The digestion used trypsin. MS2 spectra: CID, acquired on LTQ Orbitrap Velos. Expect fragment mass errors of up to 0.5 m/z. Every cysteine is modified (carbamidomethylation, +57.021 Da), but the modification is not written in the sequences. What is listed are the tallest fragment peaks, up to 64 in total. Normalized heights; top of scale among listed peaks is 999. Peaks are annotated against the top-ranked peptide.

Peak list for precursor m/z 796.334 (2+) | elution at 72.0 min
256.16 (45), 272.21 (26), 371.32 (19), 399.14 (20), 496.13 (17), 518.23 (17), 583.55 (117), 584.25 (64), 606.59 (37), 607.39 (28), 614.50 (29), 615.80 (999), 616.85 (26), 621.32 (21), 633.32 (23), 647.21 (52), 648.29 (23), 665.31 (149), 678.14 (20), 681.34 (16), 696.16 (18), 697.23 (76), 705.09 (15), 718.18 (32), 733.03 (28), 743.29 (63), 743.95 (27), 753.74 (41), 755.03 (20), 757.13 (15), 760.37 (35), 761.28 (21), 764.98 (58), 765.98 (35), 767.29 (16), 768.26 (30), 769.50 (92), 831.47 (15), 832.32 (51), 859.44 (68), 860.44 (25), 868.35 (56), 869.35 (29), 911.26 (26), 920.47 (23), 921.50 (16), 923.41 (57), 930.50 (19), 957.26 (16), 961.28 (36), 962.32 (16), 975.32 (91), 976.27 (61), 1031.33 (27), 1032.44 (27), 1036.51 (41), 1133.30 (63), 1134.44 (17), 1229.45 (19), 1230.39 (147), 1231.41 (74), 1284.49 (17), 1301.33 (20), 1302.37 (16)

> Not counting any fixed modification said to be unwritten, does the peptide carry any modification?
Yes. On the peptide: oxidation on M11 and a heavy SILAC label on R14.

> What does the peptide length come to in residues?
Its length is 14 residues.

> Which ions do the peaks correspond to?
- y2, 256.16
- y11++, 615.80
- y5, 647.21
- y5 isotope, 648.29
- y12++, 665.31
- y6, 718.18
- b7, 760.37
- b7 isotope, 761.28
- y7, 832.32
- y8, 961.28
- y8 isotope, 962.32
- y10, 1133.30
- y10 isotope, 1134.44
- y11, 1230.39
- y11 isotope, 1231.41

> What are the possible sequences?
FDVPGDENAEM[Oxidation]DAR[Label:13C(6)15N(4)] (confidence 0.99)

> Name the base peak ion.
The peak at m/z 615.80 belongs to y11++, i.e. the last 11 residues (PGDENAEMDAR), charge 2+.

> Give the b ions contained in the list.
b7.

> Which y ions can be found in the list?
y2, y5, y6, y7, y8, y10, y11 and y12.

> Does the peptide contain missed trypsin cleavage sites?
Count: 0.